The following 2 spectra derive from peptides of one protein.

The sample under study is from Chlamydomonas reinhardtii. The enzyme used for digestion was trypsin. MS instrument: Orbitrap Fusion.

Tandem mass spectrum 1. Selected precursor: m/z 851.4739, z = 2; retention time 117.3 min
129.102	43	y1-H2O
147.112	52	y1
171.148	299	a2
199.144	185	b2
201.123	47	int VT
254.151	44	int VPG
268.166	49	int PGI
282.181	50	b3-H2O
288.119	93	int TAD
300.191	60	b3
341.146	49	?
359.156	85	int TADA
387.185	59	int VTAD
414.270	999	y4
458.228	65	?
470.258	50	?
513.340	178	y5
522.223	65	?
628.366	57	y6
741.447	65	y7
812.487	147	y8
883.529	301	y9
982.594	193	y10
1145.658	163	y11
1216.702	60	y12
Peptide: VVTADAYVAALDVPGIK
Conf.: near certain, 99%

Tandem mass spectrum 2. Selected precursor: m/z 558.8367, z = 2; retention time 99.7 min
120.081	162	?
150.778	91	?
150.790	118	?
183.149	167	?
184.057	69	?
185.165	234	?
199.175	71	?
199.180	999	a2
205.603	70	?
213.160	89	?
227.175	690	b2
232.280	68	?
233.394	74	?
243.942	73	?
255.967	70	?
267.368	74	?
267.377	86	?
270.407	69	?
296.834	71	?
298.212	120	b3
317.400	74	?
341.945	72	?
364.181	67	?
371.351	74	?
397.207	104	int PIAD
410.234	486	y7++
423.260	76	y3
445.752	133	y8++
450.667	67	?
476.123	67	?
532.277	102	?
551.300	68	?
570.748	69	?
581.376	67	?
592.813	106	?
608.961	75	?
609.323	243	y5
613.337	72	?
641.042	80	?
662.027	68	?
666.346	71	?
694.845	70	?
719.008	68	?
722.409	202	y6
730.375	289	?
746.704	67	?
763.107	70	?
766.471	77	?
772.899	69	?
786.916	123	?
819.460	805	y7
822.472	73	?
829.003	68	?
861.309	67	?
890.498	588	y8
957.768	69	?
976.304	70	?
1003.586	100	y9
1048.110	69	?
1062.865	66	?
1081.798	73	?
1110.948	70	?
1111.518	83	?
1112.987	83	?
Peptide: LLAPIADYIK
Conf.: near certain, 99%

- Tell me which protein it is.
  Zeta-carotene desaturase (CHLRE_07g314150v5, A8I647).

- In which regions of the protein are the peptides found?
  LLAPIADYIK (305-314), VVTADAYVAALDVPGIK (355-371).

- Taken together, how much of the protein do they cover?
  The covered part amounts to 27 of 582 residues (5%).